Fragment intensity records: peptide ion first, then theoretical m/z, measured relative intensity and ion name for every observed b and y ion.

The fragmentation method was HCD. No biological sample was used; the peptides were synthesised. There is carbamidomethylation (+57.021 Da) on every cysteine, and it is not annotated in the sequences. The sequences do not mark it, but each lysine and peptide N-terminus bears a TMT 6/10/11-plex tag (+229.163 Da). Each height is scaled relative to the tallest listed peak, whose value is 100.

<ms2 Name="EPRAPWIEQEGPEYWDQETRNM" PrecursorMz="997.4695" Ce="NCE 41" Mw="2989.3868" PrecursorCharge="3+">
<mz>150.06 264.10 306.69 342.21 359.21 390.73 420.20 447.19 456.27 483.77 521.25 540.23 540.31 604.83 612.37 650.29 668.86 683.40 733.39 761.90 778.35 810.42 874.94 893.38 956.48 966.54 1079.46 1107.03 1208.66 1242.52 1316.60 1336.72 1371.56 1465.76 1468.62 1525.64</mz>
<h>4 10 39 4 100 8 16 4 4 36 69 2 23 61 16 13 36 7 32 29 92 5 19 25 6 14 18 4 14 16 2 2 3 3 4 8</h>
<label>"y1" "y2" "b3^2" "b4^2" "b1" "b5^2" "y3" "y7^2" "b2" "b6^2" "y4" "y8^2" "b7^2" "b8^2" "b3" "y5" "b9^2" "b4" "b10^2" "b11^2" "y6" "b12^2" "b13^2" "y7" "b14^2" "b6" "y8" "b16^2" "b8" "y9" "y21^2" "b9" "y10" "b10" "y11" "y12"</label>
</ms2>

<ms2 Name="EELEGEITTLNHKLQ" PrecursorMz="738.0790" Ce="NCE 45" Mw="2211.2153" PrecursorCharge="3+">
<mz>147.08 260.16 359.21 377.74 434.76 488.26 601.34 617.42 730.38 754.48 787.40 868.52 916.45 981.60 1029.53 1082.65 1130.58 1231.63</mz>
<h>6 3 24 5 2 62 47 26 51 10 61 7 100 2 11 2 4 2</h>
<label>"y1" "y2" "b1" "y4^2" "y5^2" "b2" "b3" "y3" "b4" "y4" "b5" "y5" "b6" "y6" "b7" "y7" "b8" "b9"</label>
</ms2>

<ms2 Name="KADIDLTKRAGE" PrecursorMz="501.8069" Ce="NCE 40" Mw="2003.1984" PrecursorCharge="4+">
<mz>148.06 205.08 294.22 329.74 387.25 395.24 432.22 443.79 445.77 501.31 502.31 525.00 557.85 559.82 608.37 616.36 673.88 709.40</mz>
<h>3 3 2 2 29 1 1 5 1 43 100 5 3 3 2 51 2 3</h>
<label>"y1" "y2" "b1^2" "b2^2" "b3^2" "y5^2" "y4" "b4^2" "y6^2" "b5^2" "y7^2" "b8^3" "b6^2" "y8^2" "b7^2" "y9^2" "y10^2" "y11^2"</label>
</ms2>